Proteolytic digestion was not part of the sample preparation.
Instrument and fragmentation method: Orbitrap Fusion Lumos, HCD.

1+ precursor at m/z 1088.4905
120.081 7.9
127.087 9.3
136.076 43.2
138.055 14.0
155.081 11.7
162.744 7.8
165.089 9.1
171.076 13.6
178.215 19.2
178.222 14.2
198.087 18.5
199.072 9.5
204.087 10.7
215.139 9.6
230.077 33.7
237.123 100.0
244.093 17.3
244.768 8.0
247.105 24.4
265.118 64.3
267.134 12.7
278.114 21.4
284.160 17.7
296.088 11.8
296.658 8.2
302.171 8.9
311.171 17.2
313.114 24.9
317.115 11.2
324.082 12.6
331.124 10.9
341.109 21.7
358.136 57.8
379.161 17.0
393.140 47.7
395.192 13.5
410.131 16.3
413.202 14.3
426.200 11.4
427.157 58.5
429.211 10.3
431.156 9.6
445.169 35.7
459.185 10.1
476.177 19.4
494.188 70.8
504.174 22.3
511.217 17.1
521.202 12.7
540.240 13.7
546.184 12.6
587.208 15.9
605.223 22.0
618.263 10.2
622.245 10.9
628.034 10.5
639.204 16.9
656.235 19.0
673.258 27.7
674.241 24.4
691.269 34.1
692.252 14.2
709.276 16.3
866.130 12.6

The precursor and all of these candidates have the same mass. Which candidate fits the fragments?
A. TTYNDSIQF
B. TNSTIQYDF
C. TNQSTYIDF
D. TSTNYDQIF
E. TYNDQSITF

Pick E, TYNDQSITF. Compare the matched b and y ions: 0 for A, 0 for B, 0 for C, 0 for D and 6 for E.

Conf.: 0.99
Fragment assignments: y2 = 267.134, b2 = 265.118, b3 = 379.161, b4 = 494.188, b5 = 622.245, b6 = 709.276, b4-H2O = 476.177, b5-NH3 = 605.223, b6-H2O = 691.269, b6-NH3 = 692.252, a2 = 237.123, int SIT-H2O = 284.160, int SIT = 302.171, int DQS-H2O = 313.114, int DQS = 331.124, int NDQ = 358.136, int YND = 393.140, int NDQS = 445.169, int YNDQ = 521.202, immonium F = 120.081, immonium Y = 136.076